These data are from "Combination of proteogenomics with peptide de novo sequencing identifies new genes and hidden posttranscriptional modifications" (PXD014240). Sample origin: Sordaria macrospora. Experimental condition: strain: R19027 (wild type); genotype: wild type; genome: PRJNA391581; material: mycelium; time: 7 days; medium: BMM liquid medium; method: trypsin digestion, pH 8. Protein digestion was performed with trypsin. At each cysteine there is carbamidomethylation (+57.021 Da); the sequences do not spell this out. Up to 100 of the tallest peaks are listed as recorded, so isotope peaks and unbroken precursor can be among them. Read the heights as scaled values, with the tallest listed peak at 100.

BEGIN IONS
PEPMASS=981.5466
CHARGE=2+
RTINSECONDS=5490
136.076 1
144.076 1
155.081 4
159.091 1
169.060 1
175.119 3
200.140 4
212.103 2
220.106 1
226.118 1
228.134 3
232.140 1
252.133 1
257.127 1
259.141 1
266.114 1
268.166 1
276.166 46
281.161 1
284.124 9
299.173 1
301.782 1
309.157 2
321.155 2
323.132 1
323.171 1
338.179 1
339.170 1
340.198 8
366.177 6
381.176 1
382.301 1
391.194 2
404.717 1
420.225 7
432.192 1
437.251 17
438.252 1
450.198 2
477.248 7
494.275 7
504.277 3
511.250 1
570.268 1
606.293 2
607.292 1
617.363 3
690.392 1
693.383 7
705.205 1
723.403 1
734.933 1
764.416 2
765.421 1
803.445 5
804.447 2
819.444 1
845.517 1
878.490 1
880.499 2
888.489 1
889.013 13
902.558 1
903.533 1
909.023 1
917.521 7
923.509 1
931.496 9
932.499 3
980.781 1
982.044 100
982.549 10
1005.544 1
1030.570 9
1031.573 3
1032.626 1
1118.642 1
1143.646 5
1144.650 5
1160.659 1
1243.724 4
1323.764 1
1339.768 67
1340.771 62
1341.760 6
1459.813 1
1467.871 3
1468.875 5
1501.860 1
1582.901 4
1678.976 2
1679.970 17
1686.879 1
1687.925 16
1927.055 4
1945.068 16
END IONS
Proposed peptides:
1. (ac)-SGPPNKPVLVQWILDTR (almost certain, 99%)
Modified residues: acetylation on the N-terminus | Molecular formula: C90H144N24O25 | Precursor error: +2.6 ppm | Intensity explained: 52% | Backbone bonds with an ion: 13 of 16 | From protein: holo-[acyl-carrier-protein] synthase (SMACR_01272, A0A8S8ZWA4) | Protein positions: 2-18 | Organism: Sordaria macrospora
Labelled peaks: 175.119 -> y1; 276.166 -> y2; 391.194 -> y3; 504.277 -> y4; 617.363 -> y5; 803.445 -> y6; 931.496 -> y7; 1030.570 -> y8; 1143.646 -> y9; 1339.768 -> y11; 1467.871 -> y12; 1678.976 -> y14; 284.124 -> b3; 381.176 -> b4; 819.444 -> b8; 259.141 -> y2-NH3; 169.060 -> b2-H2O; 266.114 -> b3-H2O; 606.293 -> b6-NH3; 155.081 -> int(GP); 200.140 -> int(VQ-CO); 212.103 -> int(PN); 228.134 -> int(VQ); 252.133 -> int(GPP); 309.157 -> int(PPN); 340.198 -> int(PNK); 366.177 -> int(GPPN); 437.251 -> int(PPNK); 159.091 -> immonium W; 438.252 -> int(PPNK) M+1; 607.292 -> b6-NH3 M+1; 804.447 -> y6 M+1; 932.499 -> y7 M+1; 1031.573 -> y8 M+1; 1144.650 -> y9 M+1; 1340.771 -> y11 M+1